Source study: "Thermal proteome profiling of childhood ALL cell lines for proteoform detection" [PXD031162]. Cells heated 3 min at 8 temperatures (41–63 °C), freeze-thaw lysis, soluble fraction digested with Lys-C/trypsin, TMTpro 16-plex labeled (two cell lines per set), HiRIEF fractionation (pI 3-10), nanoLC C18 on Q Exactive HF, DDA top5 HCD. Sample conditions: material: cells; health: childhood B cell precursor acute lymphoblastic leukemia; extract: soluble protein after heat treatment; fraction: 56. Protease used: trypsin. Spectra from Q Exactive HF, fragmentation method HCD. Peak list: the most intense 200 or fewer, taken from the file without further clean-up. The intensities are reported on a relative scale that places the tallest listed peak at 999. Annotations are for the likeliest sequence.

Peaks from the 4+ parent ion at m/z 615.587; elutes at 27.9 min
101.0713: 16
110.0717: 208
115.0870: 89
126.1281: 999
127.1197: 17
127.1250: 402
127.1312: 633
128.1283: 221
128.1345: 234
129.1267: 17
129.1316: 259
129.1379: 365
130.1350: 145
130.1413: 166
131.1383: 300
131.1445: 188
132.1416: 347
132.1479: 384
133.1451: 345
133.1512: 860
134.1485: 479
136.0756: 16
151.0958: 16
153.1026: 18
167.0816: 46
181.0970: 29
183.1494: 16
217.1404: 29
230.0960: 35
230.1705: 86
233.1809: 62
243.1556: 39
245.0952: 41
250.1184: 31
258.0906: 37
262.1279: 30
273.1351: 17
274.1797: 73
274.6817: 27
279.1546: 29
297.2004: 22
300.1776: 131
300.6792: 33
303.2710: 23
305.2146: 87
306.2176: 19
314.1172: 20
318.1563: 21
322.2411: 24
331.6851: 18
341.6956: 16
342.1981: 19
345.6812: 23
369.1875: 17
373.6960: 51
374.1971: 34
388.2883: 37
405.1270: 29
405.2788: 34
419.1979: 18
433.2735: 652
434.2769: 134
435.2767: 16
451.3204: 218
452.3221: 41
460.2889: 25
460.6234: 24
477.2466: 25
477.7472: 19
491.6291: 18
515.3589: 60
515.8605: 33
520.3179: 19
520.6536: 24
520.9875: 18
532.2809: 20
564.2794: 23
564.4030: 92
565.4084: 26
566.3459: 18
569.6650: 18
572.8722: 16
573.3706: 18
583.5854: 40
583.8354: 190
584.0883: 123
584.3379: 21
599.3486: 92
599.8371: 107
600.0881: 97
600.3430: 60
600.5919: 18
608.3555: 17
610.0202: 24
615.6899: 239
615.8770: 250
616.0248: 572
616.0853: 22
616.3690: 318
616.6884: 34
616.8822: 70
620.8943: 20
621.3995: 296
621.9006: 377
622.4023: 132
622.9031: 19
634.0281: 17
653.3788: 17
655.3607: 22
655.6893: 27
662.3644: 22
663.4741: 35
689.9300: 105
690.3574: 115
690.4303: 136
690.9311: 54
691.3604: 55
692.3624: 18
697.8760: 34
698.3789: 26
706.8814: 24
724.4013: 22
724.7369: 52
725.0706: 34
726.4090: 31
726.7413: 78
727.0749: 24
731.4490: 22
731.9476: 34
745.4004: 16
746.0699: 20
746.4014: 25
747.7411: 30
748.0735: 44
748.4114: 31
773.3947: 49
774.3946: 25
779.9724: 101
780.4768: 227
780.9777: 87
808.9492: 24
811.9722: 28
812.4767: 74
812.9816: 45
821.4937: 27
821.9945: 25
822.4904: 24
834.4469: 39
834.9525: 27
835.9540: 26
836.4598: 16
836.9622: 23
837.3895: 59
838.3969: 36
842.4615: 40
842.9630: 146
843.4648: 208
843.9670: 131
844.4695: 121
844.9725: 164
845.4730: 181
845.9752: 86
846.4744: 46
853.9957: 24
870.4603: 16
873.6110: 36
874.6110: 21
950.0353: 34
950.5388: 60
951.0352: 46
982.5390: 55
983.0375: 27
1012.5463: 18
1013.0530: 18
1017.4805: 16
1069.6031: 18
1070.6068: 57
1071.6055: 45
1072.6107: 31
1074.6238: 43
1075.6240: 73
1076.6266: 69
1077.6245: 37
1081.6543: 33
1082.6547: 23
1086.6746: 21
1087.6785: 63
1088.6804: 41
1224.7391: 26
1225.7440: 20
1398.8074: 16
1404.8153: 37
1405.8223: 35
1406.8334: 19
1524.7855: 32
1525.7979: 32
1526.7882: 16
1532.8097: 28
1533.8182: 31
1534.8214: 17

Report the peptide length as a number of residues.
Number of residues: 15.

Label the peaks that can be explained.
451.32 -> y1 +K(tmtpro), 564.40 -> y2 +I, 663.47 -> y3 +V, 873.61 -> y5 +PL, 515.36 -> y6 2+ +R, 572.87 -> y7 2+ +D, 621.40 -> y8 2+ +P, 689.93 -> y9 2+ +H, 460.29 -> y9 3+, 811.97 -> y11 2+ +PM(ox), 433.27 -> b1 +(tmtpro)-Q, 690.36 -> b3 +PC(cam), 837.39 -> b4 +M(ox), 779.97 -> y11-CH4SO 2+, 773.39 -> b4-CH4SO, 1017.48 -> b6-CH4SO, 405.28 -> a1, 662.36 -> a3, 369.19 -> internal-PDR, 405.13 -> internal-PC(cam)M(ox), 101.07 -> Q immonium, 110.07 -> H immonium, 305.21 -> cleaved tag, 126.13 -> tag reporter, 127.12 -> tag reporter, 127.13 -> tag reporter, 127.13 -> tag reporter, 128.13 -> tag reporter, 128.13 -> tag reporter, 129.13 -> tag reporter, 129.13 -> tag reporter, 129.14 -> tag reporter, 130.14 -> tag reporter, 130.14 -> tag reporter, 131.14 -> tag reporter, 131.14 -> tag reporter, 132.14 -> tag reporter, 132.15 -> tag reporter, 133.15 -> tag reporter, 133.15 -> tag reporter, 134.15 -> tag reporter, 306.22 -> cleaved tag isotope, 434.28 -> b1 isotope, 435.28 -> b1 2nd isotope, 452.32 -> y1 isotope, 460.62 -> y9 3+ isotope, 515.86 -> y6 2+ isotope, 565.41 -> y2 isotope, 573.37 -> y7 2+ isotope, 621.90 -> y8 2+ isotope, 622.40 -> y8 2+ 2nd isotope, 622.90 -> y8 2+ 3rd isotope, 690.43 -> y9 2+ isotope, 690.93 -> y9 2+ 2nd isotope, 691.36 -> b3 isotope, 692.36 -> b3 2nd isotope, 774.39 -> b4-CH4SO isotope, 838.40 -> b4 isotope, 874.61 -> y5 isotope

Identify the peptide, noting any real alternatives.
  (tmtpro)-QPC(cam)M(ox)PM(ox)HPDRPLVIK(tmtpro) [very high]

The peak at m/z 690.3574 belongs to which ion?
That peak, m/z 690.3574, is b3: the first 3 residues (QPC), charge 1+.

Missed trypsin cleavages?
None.

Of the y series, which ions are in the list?
y1, y2, y3, y5, y6, y7, y8, y9 and y11.